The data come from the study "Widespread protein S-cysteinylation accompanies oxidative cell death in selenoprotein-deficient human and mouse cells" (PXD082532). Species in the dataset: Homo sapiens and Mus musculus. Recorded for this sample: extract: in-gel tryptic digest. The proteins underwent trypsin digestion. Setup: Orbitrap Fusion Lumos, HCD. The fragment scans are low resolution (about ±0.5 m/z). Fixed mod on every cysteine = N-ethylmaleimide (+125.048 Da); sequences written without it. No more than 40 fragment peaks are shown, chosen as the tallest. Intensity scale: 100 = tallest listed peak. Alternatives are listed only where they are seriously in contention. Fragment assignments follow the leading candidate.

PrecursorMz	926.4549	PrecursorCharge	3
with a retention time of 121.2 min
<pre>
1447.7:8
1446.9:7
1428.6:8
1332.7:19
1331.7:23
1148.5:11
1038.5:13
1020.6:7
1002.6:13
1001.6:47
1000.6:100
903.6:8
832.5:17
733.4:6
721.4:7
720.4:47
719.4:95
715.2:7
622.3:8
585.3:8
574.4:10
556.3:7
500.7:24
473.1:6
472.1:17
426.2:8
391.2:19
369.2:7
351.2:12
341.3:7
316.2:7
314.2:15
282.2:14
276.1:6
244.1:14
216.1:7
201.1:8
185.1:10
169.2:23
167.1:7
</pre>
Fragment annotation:
y3 +GFK 351.2
y6 +SAL 622.3
y7 +P 719.4
y8 +I 832.5
y9 +A 903.6
y10 +P 1000.6
y10²⁺ 500.7
y11²⁺ +F 574.4
y13 +PS 1331.7
y14 +D 1446.9
b2 +NE 244.1
b3 +C 472.1
b4 +L 585.3
y2-H2O 276.1
b9-H2O 1038.5
b12-H2O 1428.6
b21-H2O²⁺ 1148.5
a2 216.1
b3+i 473.1
y7+i 720.4
y10+i 1001.6
y13+i 1332.7
y14+i 1447.7
Top hit: NECLEAGTLFQDPSFPAIPSALGFK, probability 0.99
Modifications: only the fixed ones; Elemental formula: C127H189N29O39S; Mass error: +0.4 ppm; Explained intensity: 75%; Source protein: Calpain-2 catalytic subunit (CAPN2, P17655); Position in protein: 37-61; Taxon: Homo sapiens; Precursor neutral mass: 2776.343 Da; Residues the ladder does not order: N1-E2, E5-Q11, P13-S14, S20-L22, G23-K25